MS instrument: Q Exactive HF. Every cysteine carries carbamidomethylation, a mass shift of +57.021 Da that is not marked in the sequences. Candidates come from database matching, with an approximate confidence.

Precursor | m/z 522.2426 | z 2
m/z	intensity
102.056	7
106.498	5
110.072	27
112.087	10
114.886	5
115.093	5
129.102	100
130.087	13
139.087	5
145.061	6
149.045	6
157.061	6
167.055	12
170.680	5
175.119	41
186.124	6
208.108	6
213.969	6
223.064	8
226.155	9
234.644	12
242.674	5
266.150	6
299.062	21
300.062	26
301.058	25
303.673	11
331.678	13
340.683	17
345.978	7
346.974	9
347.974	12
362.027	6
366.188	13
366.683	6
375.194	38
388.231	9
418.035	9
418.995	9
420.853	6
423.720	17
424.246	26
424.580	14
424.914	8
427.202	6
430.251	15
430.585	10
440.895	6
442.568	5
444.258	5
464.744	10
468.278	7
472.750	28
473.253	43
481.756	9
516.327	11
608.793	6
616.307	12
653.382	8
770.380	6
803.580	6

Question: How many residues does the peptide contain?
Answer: Residues: 8.

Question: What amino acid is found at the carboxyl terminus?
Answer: Arginine [R].

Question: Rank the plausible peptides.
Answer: VPS(ph)PDHRR, 0.99

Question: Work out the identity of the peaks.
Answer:
473.253,precursor-H3PO4++
175.119,y1
375.194,y6-H3PO4++
110.072,Imm-H
340.683,y5++
423.720,y7-H3PO4++
331.678,y5-H2O++
112.087,Imm-R-NH3
468.278,y3
266.150,b3-H3PO4